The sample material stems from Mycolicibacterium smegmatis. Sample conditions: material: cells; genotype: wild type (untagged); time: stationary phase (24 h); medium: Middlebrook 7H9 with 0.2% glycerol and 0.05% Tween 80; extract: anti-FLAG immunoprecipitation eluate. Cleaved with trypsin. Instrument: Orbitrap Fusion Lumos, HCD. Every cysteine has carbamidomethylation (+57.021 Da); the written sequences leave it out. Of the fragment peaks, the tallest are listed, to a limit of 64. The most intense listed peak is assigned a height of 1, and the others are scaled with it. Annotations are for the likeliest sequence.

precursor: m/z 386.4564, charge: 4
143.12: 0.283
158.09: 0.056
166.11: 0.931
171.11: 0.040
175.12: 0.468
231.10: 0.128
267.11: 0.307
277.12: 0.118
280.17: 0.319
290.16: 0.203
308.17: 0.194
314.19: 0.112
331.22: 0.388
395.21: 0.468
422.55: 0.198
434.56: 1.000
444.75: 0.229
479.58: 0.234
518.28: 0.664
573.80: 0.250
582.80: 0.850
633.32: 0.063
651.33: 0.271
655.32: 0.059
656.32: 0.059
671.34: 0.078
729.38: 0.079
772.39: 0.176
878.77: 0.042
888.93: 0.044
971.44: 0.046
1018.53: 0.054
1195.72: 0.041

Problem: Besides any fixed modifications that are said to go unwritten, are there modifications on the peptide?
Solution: No, there is none to report.

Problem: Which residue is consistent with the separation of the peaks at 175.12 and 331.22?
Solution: The spacing of 156.10 matches arginine (R), whose residue mass is 156.10.

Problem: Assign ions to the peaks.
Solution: 175.12 = y1 +R; 331.22 = y2 +R; 166.11 = y2++; 280.17 = y4++ +LD; 395.21 = y6++ +TE; 444.75 = y7++ +V; 518.28 = y8++ +F; 582.80 = y9++ +E; 651.33 = y10++ +H; 434.56 = y10+++; 655.32 = b6; 158.09 = y1-NH3; 314.19 = y2-NH3; 671.34 = y5-NH3; 772.39 = y6-NH3; 1018.53 = y8-NH3; 573.80 = y9-H2O++; 143.12 = int GL-CO; 171.11 = int GL; 231.10 = int TE; 267.11 = int HE; 277.12 = int EF; 308.17 = int GLH

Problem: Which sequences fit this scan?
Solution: AGLHEFVTELDRR
Estimated confidence: very strong, 99%

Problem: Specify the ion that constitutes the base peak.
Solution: m/z 434.56 corresponds to y10+++, i.e. the last 10 residues (HEFVTELDRR), charge 3+.

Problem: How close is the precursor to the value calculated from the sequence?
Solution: Against the calculated m/z of 386.4560, the error is +0.9 ppm.

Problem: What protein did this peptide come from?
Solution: Decaprenylphosphoryl-beta-D-ribose oxidase (dprE1, A0R607), residues 393 to 405.

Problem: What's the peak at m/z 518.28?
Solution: m/z: 518.28 | Ion: y8++ | Description: the last 8 residues (FVTELDRR), charge 2+